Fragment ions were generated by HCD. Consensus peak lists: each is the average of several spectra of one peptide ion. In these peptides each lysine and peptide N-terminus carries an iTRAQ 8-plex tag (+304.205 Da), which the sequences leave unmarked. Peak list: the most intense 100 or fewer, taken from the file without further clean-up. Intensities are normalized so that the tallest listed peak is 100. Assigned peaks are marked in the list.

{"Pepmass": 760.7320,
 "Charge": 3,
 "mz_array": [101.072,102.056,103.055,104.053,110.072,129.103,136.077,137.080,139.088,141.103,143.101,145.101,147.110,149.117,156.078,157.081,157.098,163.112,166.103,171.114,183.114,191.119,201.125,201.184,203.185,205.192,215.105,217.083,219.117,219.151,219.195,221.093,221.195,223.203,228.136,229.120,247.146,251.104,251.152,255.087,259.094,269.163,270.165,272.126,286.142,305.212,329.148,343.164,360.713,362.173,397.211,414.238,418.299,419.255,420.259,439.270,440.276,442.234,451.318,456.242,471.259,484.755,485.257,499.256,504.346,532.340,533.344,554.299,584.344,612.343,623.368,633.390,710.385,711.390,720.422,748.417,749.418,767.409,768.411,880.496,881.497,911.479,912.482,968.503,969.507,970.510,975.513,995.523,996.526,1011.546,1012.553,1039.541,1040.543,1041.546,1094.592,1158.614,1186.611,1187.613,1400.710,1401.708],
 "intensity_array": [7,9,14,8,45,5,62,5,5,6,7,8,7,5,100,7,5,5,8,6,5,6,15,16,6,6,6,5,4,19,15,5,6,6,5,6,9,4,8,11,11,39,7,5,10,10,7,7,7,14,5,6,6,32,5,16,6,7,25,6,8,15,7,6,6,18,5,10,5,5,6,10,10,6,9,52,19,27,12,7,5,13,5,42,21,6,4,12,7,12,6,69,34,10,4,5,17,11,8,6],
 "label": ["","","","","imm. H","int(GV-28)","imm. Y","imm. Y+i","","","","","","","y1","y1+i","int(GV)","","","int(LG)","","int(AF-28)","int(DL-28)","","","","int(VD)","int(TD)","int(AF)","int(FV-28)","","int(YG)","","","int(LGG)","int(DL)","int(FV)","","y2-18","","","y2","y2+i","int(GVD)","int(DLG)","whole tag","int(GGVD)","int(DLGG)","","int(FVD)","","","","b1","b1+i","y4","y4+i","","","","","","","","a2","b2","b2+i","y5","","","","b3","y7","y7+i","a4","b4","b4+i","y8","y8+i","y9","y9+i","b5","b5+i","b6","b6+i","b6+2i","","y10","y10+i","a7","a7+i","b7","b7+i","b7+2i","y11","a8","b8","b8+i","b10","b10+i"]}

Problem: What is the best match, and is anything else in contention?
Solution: NLTDYGAFVDLGGVDGLLH (0.99)

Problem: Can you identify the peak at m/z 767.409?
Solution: The peak at m/z 767.409 is the ion y8, which here means the last 8 residues (GGVDGLLH), charge 1+.

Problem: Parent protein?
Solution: Small ribosomal subunit protein bS1 (rpsA, P0AG67), residues 201 to 219.